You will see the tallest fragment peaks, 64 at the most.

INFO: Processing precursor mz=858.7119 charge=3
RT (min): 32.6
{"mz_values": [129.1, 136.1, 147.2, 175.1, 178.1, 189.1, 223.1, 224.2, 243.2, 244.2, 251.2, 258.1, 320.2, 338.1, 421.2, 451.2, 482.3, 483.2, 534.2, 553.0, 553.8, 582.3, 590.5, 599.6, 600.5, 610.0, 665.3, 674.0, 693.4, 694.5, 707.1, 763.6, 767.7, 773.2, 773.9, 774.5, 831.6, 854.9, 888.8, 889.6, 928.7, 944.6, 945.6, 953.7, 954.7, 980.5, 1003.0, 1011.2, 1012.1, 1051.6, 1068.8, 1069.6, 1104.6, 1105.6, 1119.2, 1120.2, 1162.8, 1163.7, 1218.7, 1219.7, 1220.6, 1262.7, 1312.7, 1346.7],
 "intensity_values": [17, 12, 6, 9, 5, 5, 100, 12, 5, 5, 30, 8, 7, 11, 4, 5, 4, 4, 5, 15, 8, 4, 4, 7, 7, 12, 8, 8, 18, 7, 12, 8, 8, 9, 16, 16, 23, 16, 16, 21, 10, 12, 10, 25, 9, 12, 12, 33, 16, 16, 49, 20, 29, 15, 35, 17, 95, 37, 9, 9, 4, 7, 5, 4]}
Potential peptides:
1. SYSTDDEDDSLQNPGKEGGQLYR | almost certain, 99%
Modified residues: none; Formula: C106H160N30O45; Theoretical neutral mass: 2573.1154 Da; Precursor error: -0.6 ppm; Backbone bonds with an ion: 13 of 22; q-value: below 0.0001; Protein: 1-phosphatidylinositol 4,5-bisphosphate phosphodiesterase eta-1 (Plch1, Q4KWH5); Position in protein: 566-588; Taxon: Mus musculus; Order not fixed by the main ion series: S1-Y2, S3-T4, S10-L11, P14-E17, G18-Q20, L21-Y22
What each peak is: 223.1 -> a2 | 1162.8 -> y21(2+) | 1068.8 -> y19(2+) | 1119.2 -> y20(2+) or b21(2+) | 1011.2 -> y18(2+) | 251.2 -> b2 | 1104.6 -> y10 | 953.7 -> y17(2+) | 831.6 -> y15(2+) | 693.4 -> y6 | 773.9 -> y14(2+) | 888.8 -> y16(2+) | 553.0 -> y10(2+) | 1105.6 -> y10 M+1 | 136.1 -> Y immonium | 610.0 -> y11(2+) | 944.6 -> y17-18(2+) | 338.1 -> y2 or b3 | 1218.7 -> y11 | 175.1 -> y1 | 674.0 -> y12(2+) | 694.5 -> y6 M+1 | 451.2 -> y3 | 421.2 -> b4-18 | 1346.7 -> y12

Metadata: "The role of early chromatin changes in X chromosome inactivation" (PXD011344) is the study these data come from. organism=Mus musculus. Proteins were subjected to digestion with trypsin. Mass spectrometer: Orbitrap Fusion. Fragmentation method: HCD. Fragments were measured at unit resolution, so match them within 0.5 m/z.